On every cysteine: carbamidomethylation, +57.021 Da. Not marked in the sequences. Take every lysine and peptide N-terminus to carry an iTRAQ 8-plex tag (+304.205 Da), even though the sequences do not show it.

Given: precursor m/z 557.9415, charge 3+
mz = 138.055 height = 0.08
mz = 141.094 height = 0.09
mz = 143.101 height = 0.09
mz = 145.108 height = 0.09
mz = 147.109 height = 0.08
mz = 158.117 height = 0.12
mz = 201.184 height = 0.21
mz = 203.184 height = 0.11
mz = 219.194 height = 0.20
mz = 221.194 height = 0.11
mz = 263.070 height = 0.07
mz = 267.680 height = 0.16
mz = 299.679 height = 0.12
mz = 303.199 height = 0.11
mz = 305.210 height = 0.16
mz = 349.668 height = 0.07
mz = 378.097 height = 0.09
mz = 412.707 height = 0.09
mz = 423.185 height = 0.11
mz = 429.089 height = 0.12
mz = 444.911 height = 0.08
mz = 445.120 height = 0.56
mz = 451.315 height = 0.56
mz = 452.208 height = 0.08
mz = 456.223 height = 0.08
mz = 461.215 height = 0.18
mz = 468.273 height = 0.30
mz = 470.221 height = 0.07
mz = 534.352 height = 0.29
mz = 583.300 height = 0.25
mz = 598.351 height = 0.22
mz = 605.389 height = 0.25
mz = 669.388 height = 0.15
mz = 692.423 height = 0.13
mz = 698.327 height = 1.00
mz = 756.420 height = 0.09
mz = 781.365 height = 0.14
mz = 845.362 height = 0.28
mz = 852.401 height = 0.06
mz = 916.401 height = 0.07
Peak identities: 451.315 y1 +K, 598.351 y2 +M(ox), 299.679 y2²⁺, 669.388 y3 +A, 756.420 y4 +S, 468.273 b1 +Y, 583.300 b2 +D, 698.327 b3 +D, 845.362 b4 +M(ox), 916.401 b5 +A, 534.352 y2-CH4SO, 267.680 y2-CH4SO²⁺, 605.389 y3-CH4SO, 692.423 y4-CH4SO, 781.365 b4-CH4SO, 852.401 b5-CH4SO, 263.070 int DM(ox), 378.097 int DDM(ox), 305.210 whole tag
Peptide: YDDM(ox)ASAM(ox)K - high, 99%
Modified residues: oxidation on M4 and oxidation on M8; Chemical formula: C56[13C]14H114N16[15N]2O24S2; Explained intensity: 62%; Bonds covered: 8 of 8; Source protein: 14-3-3 protein eta (Ywhah, P68511); Measured neutral mass: 1670.803 Da

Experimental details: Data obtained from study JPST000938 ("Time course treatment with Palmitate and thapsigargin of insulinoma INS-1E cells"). The sample originates from Rattus rattus. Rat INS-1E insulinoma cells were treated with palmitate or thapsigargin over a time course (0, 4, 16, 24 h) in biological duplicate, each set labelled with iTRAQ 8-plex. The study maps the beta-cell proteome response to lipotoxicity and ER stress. Sample details: material: INS-1E insulinoma cells; strain: INS-1E. Proteins were proteolysed with trypsin. Run on LTQ Orbitrap Velos, fragmented with HCD.